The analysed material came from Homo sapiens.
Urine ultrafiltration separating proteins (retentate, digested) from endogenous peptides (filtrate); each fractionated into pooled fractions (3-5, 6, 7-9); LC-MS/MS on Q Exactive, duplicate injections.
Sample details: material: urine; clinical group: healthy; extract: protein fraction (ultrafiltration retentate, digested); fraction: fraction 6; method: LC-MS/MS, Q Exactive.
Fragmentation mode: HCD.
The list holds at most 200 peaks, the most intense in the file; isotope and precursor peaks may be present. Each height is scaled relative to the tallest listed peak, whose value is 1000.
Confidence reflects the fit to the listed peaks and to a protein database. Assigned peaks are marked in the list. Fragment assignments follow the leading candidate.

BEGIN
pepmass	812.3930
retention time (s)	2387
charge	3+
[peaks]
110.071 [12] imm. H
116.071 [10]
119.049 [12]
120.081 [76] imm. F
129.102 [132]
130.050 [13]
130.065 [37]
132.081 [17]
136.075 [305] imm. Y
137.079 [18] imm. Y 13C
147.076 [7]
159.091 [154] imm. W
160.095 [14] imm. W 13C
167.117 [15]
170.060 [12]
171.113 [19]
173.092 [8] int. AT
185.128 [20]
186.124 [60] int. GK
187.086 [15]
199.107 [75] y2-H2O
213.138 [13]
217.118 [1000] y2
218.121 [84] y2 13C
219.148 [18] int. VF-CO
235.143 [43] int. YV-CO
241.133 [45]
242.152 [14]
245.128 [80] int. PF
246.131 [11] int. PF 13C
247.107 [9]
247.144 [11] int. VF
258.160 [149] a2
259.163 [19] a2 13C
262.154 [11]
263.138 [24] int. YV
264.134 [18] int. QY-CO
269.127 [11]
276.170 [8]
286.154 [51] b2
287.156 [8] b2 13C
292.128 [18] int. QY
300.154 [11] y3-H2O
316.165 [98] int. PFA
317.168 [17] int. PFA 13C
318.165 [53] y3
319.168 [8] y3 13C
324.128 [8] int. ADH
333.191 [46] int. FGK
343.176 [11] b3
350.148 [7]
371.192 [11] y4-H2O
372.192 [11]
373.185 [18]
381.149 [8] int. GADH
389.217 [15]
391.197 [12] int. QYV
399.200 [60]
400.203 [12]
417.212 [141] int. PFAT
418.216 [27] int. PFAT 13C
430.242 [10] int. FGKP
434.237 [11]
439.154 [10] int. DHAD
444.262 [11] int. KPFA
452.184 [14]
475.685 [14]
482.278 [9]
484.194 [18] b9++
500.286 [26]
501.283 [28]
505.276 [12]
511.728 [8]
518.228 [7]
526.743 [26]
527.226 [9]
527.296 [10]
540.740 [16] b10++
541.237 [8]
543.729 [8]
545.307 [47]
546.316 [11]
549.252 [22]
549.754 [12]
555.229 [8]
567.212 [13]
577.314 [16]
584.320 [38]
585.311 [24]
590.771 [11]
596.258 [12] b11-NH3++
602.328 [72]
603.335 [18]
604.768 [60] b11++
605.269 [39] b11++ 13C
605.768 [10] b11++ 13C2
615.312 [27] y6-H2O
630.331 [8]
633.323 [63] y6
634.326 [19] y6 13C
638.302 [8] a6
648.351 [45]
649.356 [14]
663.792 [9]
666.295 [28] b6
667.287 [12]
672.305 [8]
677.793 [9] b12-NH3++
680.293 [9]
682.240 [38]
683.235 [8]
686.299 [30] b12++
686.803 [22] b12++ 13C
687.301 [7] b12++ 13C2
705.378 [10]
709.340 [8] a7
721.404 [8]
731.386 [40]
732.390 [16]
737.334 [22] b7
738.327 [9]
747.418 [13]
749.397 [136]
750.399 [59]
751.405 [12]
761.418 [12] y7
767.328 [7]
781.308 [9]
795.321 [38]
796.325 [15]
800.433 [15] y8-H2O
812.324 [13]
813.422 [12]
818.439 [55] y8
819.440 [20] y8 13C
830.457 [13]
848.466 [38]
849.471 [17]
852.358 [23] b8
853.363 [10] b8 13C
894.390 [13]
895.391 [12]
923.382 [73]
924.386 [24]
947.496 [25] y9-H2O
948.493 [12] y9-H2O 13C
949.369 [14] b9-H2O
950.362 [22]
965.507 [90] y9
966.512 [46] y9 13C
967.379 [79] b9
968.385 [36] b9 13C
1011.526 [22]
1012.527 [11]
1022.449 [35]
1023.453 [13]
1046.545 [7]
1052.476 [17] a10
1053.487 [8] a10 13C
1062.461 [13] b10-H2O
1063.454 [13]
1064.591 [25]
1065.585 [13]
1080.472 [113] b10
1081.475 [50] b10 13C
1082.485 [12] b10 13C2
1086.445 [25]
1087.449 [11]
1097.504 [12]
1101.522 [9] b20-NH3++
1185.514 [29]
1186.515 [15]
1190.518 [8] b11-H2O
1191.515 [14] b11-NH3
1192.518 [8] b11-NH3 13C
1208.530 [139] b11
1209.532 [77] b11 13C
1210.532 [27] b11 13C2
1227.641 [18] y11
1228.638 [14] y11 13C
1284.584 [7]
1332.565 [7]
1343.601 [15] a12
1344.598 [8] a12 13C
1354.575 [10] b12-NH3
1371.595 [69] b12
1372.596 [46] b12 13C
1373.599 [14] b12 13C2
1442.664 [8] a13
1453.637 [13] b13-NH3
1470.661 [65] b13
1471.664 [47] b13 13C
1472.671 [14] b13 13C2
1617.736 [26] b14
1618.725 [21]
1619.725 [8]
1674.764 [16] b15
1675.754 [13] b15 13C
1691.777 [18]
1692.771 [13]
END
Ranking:
#1 WVGADHADDIQYVFGKPFATPT (99%)
Modified residues: none | Cleavages seen: 15 of 21 | Protein match: Bile salt-activated lipase (CEL, P19835) | Measured neutral mass: 2434.157 Da | Residues the ladder does not order: W1-V2, A4-H6, P17-A19, P21-T22